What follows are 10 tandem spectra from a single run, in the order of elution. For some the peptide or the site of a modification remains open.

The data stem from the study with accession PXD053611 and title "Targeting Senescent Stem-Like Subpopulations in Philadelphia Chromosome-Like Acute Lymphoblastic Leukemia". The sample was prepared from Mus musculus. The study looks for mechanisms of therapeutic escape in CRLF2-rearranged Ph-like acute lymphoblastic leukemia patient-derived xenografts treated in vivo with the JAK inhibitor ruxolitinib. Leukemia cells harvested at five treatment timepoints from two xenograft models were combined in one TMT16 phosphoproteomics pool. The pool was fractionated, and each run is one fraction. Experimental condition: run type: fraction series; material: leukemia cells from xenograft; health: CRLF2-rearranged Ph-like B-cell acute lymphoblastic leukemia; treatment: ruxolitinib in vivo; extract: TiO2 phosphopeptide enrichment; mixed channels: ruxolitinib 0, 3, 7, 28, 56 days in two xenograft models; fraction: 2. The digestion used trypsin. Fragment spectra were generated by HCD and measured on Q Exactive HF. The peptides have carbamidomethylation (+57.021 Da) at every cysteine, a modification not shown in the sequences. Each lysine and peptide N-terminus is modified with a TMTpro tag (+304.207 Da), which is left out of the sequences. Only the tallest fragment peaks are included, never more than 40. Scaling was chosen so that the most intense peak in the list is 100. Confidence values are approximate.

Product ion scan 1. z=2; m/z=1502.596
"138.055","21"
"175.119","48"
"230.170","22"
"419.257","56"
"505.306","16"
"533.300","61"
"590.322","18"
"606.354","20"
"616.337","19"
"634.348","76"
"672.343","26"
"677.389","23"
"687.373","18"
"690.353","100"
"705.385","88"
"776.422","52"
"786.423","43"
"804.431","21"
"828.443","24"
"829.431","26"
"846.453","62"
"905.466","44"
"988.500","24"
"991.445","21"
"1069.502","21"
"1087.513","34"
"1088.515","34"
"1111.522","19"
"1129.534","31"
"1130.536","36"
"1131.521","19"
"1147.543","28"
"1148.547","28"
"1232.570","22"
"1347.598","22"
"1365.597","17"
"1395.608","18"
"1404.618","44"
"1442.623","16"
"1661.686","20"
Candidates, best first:
1) NNTAADT(+79.97)EDEES(+79.97)DGEDRGGGTSGVR with an M+1 precursor (90%)
Fragment matches: y1 (175.119), y8 (690.353), y9 (846.453), y12 (1147.543), b1 (419.257), b2 (533.300), b3 (634.348), b4 (705.385), b5 (776.422), y8-H2O (672.343), y9-H2O (828.443), y9-NH3 (829.431), y12-H2O (1129.534), b3-H2O (616.337), b4-H2O (687.373), b10-H3PO4 (1347.598), a2 (505.306), a3 (606.354), a4 (677.389), y12-H2O iso1 (1130.536), y12 iso1 (1148.547)

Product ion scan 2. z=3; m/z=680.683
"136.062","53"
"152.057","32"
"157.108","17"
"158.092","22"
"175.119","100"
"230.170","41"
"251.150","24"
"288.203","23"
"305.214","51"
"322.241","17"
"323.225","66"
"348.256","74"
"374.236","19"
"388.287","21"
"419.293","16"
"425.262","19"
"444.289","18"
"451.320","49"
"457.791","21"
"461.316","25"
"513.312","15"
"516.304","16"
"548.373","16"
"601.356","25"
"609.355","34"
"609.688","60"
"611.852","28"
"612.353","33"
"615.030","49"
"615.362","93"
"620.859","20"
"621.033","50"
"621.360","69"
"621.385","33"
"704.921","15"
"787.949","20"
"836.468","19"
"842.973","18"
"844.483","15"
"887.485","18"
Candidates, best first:
1) RPIERS(+79.97)QS(+79.97)PVHLR with an M+1 precursor (99%)
Fragment matches: y1 (175.119), y2 (288.203), y3 (425.262), y5 (621.385), b1 (461.316), y1-H2O (157.108), y1-NH3 (158.092), b6-H3PO4^2+ (513.312), intact tag (305.214)

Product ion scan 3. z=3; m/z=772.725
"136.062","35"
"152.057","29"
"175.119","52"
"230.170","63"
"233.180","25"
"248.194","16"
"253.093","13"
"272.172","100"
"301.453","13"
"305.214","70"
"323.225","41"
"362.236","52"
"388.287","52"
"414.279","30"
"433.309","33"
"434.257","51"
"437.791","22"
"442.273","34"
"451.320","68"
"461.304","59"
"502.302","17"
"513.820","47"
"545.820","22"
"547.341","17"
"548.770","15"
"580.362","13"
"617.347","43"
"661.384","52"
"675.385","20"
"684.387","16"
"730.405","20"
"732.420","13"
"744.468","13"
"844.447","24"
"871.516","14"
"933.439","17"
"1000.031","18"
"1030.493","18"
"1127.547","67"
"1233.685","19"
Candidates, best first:
1) HKM(+15.99)S(+79.97)PPPSSFNEPR with an M+1 precursor (99%)
Fragment matches: y1 (175.119), y2 (272.172), y8 (933.439), y9 (1030.493), y10 (1127.547), b1 (442.273), b2^2+ (437.791), b3-H2O^2+ (502.302), b4-H3PO4^2+ (545.820), a1 (414.279), intact tag (305.214)

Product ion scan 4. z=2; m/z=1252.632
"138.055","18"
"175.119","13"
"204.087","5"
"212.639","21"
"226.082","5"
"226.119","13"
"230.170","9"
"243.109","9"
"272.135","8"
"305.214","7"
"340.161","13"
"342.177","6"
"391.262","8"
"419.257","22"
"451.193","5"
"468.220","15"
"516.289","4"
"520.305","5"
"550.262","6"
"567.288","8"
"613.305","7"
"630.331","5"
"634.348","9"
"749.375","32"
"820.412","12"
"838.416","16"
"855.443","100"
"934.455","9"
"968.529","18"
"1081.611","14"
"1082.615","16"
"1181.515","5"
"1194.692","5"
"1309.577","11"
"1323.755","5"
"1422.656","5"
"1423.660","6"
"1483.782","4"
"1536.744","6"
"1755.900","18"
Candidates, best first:
1) NTNDANSCQ(+0.98)IIIPQNQVNR (60%)
2) NTNDANSCQIIIPQNQVNR with an M+1 precursor (35%)
Fragment matches (first sequence): y1 (175.119), y4 (516.289), y5 (630.331), y7 (855.443), y8 (968.529), y9 (1081.611), y10 (1194.692), b1 (419.257), b2 (520.305), b3 (634.348), b4 (749.375), b5 (820.412), b6 (934.455), b8 (1181.515), y2-NH3 (272.135), y5-NH3 (613.305), y7-NH3 (838.416), a1 (391.262), internal PQ (226.119), internal QN (243.109), internal PQN (340.161), internal NQV (342.177), internal PQNQ (468.220), internal PQNQV (567.288), intact tag (305.214), y9 iso1 (1082.615)

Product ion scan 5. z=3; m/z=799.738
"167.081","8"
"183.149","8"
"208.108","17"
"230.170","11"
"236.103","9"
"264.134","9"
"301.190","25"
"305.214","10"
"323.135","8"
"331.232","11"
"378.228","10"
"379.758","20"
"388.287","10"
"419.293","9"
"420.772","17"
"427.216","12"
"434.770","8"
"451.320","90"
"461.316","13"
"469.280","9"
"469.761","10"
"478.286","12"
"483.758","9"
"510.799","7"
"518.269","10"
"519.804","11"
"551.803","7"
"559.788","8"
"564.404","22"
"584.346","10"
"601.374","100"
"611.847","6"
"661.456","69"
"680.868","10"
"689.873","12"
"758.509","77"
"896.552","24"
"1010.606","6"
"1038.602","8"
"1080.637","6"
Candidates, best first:
1) RAS(+79.97)PGLSM(+15.99)PSSS(+79.97)PPIK with an M+1 precursor (60%)
2) RAS(+79.97)PGLSM(+15.99)PS(+79.97)SSPPIK with an M+1 precursor (10%)
3) RAS(+79.97)PGLSM(+15.99)PSS(+79.97)SPPIK with an M+1 precursor (10%)
Fragment matches (first sequence): y1 (451.320), y2 (564.404), y3 (661.456), y3^2+ (331.232), y4 (758.509), y4^2+ (379.758), b1 (461.316), b5^2+ (427.216), b6^2+ (483.758), b3-H3PO4 (601.374), b3-H3PO4^2+ (301.190), b5-H3PO4^2+ (378.228), b6-H3PO4^2+ (434.770), b7-H3PO4^2+ (478.286), b7-H2O^2+ (518.269), b8-H3PO4^2+ (551.803), intact tag (305.214)

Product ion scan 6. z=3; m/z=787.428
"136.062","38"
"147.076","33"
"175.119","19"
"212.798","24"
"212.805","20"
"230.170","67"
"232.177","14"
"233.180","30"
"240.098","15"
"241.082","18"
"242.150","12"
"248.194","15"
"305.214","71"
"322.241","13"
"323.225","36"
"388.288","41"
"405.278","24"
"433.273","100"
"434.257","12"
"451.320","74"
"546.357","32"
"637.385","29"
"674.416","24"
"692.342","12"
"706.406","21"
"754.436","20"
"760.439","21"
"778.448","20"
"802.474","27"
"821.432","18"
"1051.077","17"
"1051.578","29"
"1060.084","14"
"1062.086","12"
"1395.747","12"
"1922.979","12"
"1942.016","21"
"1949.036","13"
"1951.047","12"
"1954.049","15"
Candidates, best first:
1) QLQQLQQLRDS(+79.97)GEK with an M+1 precursor (99%)
Fragment matches: y1 (451.320), y3 (637.385), b1 (433.273), b2 (546.357), b3 (674.416), b4 (802.474), b10^2+ (778.448), y4-H3PO4 (706.406), y5-H3PO4 (821.432), a1 (405.278), prec-H3PO4^3+ (754.436), intact tag (305.214)

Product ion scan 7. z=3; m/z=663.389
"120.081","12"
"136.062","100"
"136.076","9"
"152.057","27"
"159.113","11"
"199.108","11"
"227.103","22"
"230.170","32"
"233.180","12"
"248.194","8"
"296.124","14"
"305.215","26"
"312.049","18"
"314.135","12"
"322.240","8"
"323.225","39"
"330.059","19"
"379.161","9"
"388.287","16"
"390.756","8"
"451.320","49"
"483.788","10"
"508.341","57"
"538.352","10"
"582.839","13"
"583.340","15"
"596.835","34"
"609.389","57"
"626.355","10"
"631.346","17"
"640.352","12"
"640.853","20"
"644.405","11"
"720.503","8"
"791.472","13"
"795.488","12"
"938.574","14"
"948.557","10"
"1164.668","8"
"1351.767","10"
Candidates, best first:
1) RSIFASPESVTGK with an M+1 precursor (99%)
Fragment matches: y1 (451.320), y2 (508.341), y3 (609.389), y5 (795.488), b6^2+ (483.788), b8^2+ (596.835), b9^2+ (640.352), b3-NH3 (644.405), b4-NH3 (791.472), b6-H2O (948.557), b9-H2O^2+ (631.346), internal SPE-H2O (296.124), internal SPE (314.135), imm. F (120.081), intact tag (305.215), b9^2+ iso1 (640.853)

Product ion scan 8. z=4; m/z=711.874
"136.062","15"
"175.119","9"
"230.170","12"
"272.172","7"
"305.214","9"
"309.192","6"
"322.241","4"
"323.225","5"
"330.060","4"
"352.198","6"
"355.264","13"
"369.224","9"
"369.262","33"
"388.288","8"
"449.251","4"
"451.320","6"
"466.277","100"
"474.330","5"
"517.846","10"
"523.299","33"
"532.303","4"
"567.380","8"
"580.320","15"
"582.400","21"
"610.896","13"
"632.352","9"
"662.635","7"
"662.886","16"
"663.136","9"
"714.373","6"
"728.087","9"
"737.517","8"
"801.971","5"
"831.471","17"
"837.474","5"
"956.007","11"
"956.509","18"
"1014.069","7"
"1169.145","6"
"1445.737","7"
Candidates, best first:
1) KPLSVS(+79.97)PSTDGLRSPS(+79.97)PPPR with an M+1 precursor (35%)
2) KPLSVSPS(+79.97)TDGLRSPS(+79.97)PPPR with an M+1 precursor (30%)
3) KPLSVSPST(+79.97)DGLRSPS(+79.97)PPPR with an M+1 precursor (20%)
Fragment matches (first sequence): y1 (175.119), y2 (272.172), y3 (369.224), y4 (466.277), b1 (737.517), b1^2+ (369.262), b3^2+ (474.330), b4^2+ (517.846), b5^2+ (567.380), b13^2+ (1014.069), y3-NH3 (352.198), y4-NH3 (449.251), y6-H3PO4 (632.352), y10-H3PO4^2+ (523.299), y14-H3PO4 (1445.737), b10-H3PO4^2+ (801.971), intact tag (305.214)

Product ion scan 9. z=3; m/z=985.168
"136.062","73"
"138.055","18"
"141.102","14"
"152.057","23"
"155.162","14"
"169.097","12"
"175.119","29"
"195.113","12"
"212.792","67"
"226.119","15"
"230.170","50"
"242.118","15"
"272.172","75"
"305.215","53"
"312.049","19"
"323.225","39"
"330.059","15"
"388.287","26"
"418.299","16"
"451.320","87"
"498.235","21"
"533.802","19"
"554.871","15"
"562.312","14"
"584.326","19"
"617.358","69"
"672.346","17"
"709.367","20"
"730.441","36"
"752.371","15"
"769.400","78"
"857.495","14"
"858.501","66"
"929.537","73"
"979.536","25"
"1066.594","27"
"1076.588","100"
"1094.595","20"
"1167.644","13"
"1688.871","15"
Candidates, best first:
1) PSQLQAHTPASQQTPPLPPYAS(+79.97)PR (99%)
Fragment matches: y1 (175.119), y2 (272.172), b3 (617.358), b4 (730.441), b5 (858.501), b6 (929.537), b7 (1066.594), b7^2+ (533.802), b8 (1167.644), b8^2+ (584.326), y6-H3PO4 (672.346), y7-H3PO4 (769.400), y9-H3PO4 (979.536), y10-H3PO4 (1076.588), y16-H3PO4 (1688.871), internal PA-CO (141.102), internal PA (169.097), internal PP (195.113), intact tag (305.215)

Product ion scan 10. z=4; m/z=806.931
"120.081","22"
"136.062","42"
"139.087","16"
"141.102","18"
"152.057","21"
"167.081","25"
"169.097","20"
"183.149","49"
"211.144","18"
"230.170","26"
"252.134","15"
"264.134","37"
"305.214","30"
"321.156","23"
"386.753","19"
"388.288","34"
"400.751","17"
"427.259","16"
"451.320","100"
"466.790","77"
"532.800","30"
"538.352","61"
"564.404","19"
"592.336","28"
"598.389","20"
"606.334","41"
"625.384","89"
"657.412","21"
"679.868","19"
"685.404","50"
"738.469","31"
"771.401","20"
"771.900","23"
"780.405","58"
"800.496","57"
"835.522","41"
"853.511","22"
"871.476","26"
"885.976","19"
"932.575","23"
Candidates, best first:
1) RSHPPANFFGSGPILQNS(+79.97)PPLSSK with an M+1 precursor (75%)
2) RSHPPANFFGS(+79.97)GPILQNSPPLSSK with an M+1 precursor (10%)
Fragment matches (first sequence): y1 (451.320), y2 (538.352), y3 (625.384), y4 (738.469), y5 (835.522), y6 (932.575), y6^2+ (466.790), b3 (685.404), b7^2+ (532.800), b8^2+ (606.334), b9^2+ (679.868), b12^2+ (780.405), b12-H2O^2+ (771.401), b12-NH3^2+ (771.900), a3 (657.412), internal PA-CO (141.102), internal PA (169.097), internal PI-CO (183.149), internal PI (211.144), imm. F (120.081), intact tag (305.214)